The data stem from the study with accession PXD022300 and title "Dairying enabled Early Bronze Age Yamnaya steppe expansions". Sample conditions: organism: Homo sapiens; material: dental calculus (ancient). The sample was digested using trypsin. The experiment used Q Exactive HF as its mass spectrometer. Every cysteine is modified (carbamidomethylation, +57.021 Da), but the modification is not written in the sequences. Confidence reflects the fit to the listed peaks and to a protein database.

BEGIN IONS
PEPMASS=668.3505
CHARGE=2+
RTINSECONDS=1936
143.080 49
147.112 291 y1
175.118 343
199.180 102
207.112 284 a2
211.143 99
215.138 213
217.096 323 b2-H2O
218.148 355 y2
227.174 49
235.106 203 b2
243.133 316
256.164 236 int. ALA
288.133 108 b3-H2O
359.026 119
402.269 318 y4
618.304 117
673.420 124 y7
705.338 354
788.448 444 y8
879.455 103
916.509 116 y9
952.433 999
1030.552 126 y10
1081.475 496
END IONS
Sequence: FSANQDTAVALAK (confident, 99%)
Modifications: none | Theoretical neutral mass: 1334.6830 Da | Precursor error: +2.6 ppm | Measured neutral mass: 1334.686 Da | Order not shown by the fragments: F1-S2, T7-V9, A10-L11